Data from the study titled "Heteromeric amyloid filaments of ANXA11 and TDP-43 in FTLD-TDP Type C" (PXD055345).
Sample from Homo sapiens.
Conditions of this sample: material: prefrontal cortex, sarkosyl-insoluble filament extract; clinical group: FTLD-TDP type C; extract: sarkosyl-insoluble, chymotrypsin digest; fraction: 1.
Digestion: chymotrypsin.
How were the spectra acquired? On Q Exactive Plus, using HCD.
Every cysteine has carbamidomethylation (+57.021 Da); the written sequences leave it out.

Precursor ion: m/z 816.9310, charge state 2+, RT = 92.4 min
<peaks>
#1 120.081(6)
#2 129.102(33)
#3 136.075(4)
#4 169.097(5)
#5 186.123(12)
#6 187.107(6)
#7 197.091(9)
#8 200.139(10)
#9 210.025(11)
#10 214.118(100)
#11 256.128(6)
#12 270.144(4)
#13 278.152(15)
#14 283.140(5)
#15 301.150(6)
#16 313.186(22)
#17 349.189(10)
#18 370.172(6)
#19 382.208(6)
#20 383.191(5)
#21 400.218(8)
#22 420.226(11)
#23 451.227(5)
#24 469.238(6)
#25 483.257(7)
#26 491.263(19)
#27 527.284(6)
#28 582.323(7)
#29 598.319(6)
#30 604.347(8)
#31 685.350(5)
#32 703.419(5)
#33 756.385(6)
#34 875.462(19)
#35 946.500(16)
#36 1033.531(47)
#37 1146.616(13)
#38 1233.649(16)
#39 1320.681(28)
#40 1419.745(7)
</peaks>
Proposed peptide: VNVSSISAGDVIAAAKM, confident
Chemical formula: C69H121N19O24S; Mass error: -4.8 ppm; Intensity explained: 80%; Bond coverage: 13 of 16; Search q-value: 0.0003; Protein: Dihydropyrimidinase-related protein 5 (DPYSL5, Q9BPU6); Position in protein: 246-262; Species: Homo sapiens; Neutral mass: 1631.847 Da; Specificity: one end was not made by the enzyme; Stretches of unproven order: V1-N2, G9-D10, K16-M17
Marked peaks:
ion	m/z
int VS-H2O	169.097
a2	186.123
int VS	187.107
b2-NH3	197.091
int AK	200.139
b2	214.118
y2	278.152
int NVS-H2O	283.140
int NVS	301.150
b3	313.186
y3	349.189
b4-H2O	382.208
b4-NH3	383.191
b4	400.218
y4	420.226
b5-H2O	469.238
y5	491.263
b6-H2O	582.323
y6	604.347
y7	703.419
y9	875.462
y10	946.500
y11	1033.531
y12	1146.616
y13	1233.649
y14	1320.681
y15	1419.745